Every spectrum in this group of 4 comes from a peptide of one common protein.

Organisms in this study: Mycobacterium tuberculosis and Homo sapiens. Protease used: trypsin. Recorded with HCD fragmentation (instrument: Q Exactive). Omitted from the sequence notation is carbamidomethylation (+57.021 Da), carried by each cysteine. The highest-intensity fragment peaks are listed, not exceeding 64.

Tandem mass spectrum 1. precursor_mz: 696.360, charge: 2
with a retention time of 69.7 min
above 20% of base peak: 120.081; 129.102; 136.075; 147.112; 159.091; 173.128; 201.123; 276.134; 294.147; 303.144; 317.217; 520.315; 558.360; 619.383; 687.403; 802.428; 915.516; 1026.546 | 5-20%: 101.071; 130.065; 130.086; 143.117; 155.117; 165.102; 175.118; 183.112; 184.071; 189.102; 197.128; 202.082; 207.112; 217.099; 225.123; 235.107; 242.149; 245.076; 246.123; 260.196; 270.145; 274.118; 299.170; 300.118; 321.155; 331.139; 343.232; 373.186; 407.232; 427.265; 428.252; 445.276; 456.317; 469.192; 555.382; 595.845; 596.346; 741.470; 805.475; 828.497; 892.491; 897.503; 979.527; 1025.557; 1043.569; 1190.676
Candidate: GGSFQLN[+0.9840]ELQGLK (0.99)
Fragment assignments:
| m/z | ion |
|---|---|
| 147.112 | y1 |
| 260.196 | y2 |
| 317.217 | y3 |
| 445.276 | y4 |
| 558.360 | y5 |
| 687.403 | y6 |
| 802.428 | y7 |
| 915.516 | y8 |
| 1043.569 | y9 |
| 202.082 | b3 |
| 129.102 | y1-H2O |
| 130.086 | y1-NH3 |
| 427.265 | y4-H2O |
| 428.252 | y4-NH3 |
| 897.503 | y8-H2O |
| 1025.557 | y9-H2O |
| 1026.546 | y9-NH3 |
| 184.071 | b3-H2O |
| 331.139 | b4-H2O |
| 207.112 | SF-CO internal |
| 217.099 | SF-H2O internal |
| 235.107 | SF internal |
| 242.149 | QL internal |
| 245.076 | N[+0.9840]E internal |
| 276.134 | FQ internal |
| 299.170 | LQG internal |
| 101.071 | Imm-Q |
| 120.081 | Imm-F |

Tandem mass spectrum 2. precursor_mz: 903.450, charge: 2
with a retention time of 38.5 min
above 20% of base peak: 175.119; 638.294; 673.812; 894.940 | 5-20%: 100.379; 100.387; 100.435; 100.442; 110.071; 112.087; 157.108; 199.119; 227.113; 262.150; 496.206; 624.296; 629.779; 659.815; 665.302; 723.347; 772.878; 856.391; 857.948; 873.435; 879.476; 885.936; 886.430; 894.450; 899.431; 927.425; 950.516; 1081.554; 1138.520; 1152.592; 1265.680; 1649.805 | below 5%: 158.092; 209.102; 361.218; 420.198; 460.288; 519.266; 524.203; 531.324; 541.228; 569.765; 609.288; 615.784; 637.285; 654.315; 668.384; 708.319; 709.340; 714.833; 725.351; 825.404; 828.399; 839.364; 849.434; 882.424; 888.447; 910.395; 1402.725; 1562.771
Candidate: RSCHLAMAPNHAVVSR (0.99)
Fragment assignments:
| m/z | ion |
|---|---|
| 175.119 | y1 |
| 262.150 | y2 |
| 361.218 | y3 |
| 460.288 | y4 |
| 531.324 | y5 |
| 668.384 | y6 |
| 879.476 | y8 |
| 950.516 | y9 |
| 1081.554 | y10 |
| 1152.592 | y11 |
| 1265.680 | y12 |
| 1402.725 | y13 |
| 1562.771 | y14 |
| 1649.805 | y15 |
| 825.404 | y15 2+ |
| 541.228 | b4 |
| 654.315 | b5 |
| 725.351 | b6 |
| 856.391 | b7 |
| 927.425 | b8 |
| 1138.520 | b10 |
| 569.765 | b10 2+ |
| 638.294 | b11 2+ |
| 673.812 | b12 2+ |
| 723.347 | b13 2+ |
| 772.878 | b14 2+ |
| 157.108 | y1-H2O |
| 158.092 | y1-NH3 |
| 227.113 | b2-NH3 |
| 524.203 | b4-NH3 |
| 637.285 | b5-NH3 |
| 708.319 | b6-NH3 |
| 839.364 | b7-NH3 |
| 910.395 | b8-NH3 |
| 629.779 | b11-NH3 2+ |
| 665.302 | b12-NH3 2+ |
| 714.833 | b13-NH3 2+ |
| 828.399 | a7 |
| 899.431 | a8 |
| 894.450 | precursor-H2O 2+ |
| 894.940 | precursor-NH3 2+ |
| 209.102 | HA internal |
| 420.198 | APNH internal |
| 519.266 | PNHAV internal |
| 110.071 | Imm-H |
| 112.087 | Imm-R-NH3 |

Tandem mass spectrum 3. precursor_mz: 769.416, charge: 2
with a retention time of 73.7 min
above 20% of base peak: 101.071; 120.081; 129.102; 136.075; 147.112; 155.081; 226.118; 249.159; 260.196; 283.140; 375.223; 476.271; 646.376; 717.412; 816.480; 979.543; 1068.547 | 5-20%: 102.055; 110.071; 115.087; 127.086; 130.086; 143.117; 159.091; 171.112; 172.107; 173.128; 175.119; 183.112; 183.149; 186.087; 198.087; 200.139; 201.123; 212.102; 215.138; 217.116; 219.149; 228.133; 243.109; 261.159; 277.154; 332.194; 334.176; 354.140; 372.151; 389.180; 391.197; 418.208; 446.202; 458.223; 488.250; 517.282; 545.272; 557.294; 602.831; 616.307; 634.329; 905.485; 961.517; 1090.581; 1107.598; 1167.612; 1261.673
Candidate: YLGPQYVAGITN[+0.9840]LK (0.99)
Fragment assignments:
| m/z | ion |
|---|---|
| 147.112 | y1 |
| 260.196 | y2 |
| 375.223 | y3 |
| 476.271 | y4 |
| 646.376 | y6 |
| 717.412 | y7 |
| 816.480 | y8 |
| 979.543 | y9 |
| 1107.598 | y10 |
| 602.831 | y11 2+ |
| 1261.673 | y12 |
| 277.154 | b2 |
| 334.176 | b3 |
| 129.102 | y1-H2O |
| 130.086 | y1-NH3 |
| 1090.581 | y10-NH3 |
| 249.159 | a2 |
| 127.086 | GP-CO internal |
| 143.117 | LG-CO internal |
| 155.081 | GP internal |
| 171.112 | LG internal |
| 215.138 | IT internal |
| 226.118 | PQ internal |
| 228.133 | VAG internal |
| 283.140 | GPQ internal |
| 389.180 | PQY internal |
| 391.197 | QYV internal |
| 446.202 | GPQY internal |
| 488.250 | PQYV internal |
| 616.307 | PQYVAG internal |
| 101.071 | Imm-Q |
| 136.075 | Imm-Y |

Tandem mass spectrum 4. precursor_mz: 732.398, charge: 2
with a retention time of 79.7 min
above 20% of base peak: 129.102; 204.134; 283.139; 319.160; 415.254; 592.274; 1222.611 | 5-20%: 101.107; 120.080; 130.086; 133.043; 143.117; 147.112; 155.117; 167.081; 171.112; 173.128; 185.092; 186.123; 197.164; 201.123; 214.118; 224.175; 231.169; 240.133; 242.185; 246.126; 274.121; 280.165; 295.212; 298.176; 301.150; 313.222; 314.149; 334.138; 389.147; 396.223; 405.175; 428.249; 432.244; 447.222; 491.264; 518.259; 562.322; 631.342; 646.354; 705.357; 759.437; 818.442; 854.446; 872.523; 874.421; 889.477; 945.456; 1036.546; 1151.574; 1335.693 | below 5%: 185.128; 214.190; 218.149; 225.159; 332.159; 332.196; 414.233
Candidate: KLADFALLCLDGK (0.99)
Fragment assignments:
| m/z | ion |
|---|---|
| 147.112 | y1 |
| 204.134 | y2 |
| 319.160 | y3 |
| 432.244 | y4 |
| 592.274 | y5 |
| 705.357 | y6 |
| 818.442 | y7 |
| 889.477 | y8 |
| 1036.546 | y9 |
| 1151.574 | y10 |
| 1222.611 | y11 |
| 1335.693 | y12 |
| 242.185 | b2 |
| 313.222 | b3 |
| 428.249 | b4 |
| 646.354 | b6 |
| 759.437 | b7 |
| 872.523 | b8 |
| 129.102 | y1-H2O |
| 130.086 | y1-NH3 |
| 186.123 | y2-H2O |
| 301.150 | y3-H2O |
| 414.233 | y4-H2O |
| 224.175 | b2-H2O |
| 225.159 | b2-NH3 |
| 295.212 | b3-H2O |
| 101.107 | a1 |
| 214.190 | a2 |
| 185.128 | LA internal |
| 246.126 | LC-CO internal |
| 274.121 | LC internal |
| 332.196 | FAL internal |
| 334.138 | ADF internal |
| 389.147 | CLD internal |
| 405.175 | ADFA internal |
| 447.222 | LADF internal |
| 120.080 | Imm-F |
| 133.043 | Imm-C(cam) |

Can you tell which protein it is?
Lactotransferrin (LTF, P02788, Homo sapiens).

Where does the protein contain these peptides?
GGSFQLNELQGLK (120-132), KLADFALLCLDGK (586-598), RSCHLAMAPNHAVVSR (606-621), YLGPQYVAGITNLK (681-694).

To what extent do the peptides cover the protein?
The peptides cover 56 of the 710 residues, i.e. 8%.